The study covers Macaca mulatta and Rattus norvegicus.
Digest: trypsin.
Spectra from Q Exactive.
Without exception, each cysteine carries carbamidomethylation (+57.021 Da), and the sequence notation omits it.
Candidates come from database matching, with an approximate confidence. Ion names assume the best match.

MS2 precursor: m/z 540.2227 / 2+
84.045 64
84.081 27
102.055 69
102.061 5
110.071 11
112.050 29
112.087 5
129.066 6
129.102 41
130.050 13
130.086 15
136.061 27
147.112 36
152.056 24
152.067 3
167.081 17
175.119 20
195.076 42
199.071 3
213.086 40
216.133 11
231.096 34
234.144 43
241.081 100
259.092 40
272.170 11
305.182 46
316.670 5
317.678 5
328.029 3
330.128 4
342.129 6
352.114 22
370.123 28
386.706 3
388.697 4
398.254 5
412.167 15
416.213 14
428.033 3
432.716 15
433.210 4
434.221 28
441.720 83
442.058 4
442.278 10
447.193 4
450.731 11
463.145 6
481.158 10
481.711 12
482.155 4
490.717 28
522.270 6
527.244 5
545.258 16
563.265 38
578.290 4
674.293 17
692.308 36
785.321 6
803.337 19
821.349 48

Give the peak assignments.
[(84.045, "imm(E-H2O)"), (84.081, "imm(K-NH3)"), (102.055, "a1"), (129.102, "y1-H2O"), (130.086, "y1-NH3"), (147.112, "y1"), (216.133, "y2-H2O"), (231.096, "a2"), (234.144, "y2"), (241.081, "b2-H2O"), (259.092, "b2"), (305.182, "y3"), (330.128, "internal-EEA"), (370.123, "b3-H2O"), (416.213, "y4-H2O"), (434.221, "y4"), (545.258, "y5-H2O"), (563.265, "y5"), (674.293, "y6-H2O"), (692.308, "y6"), (803.337, "y7-H2O"), (821.349, "y7")]

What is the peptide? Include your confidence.
EEEEEEASK
Chance of being right: 0.99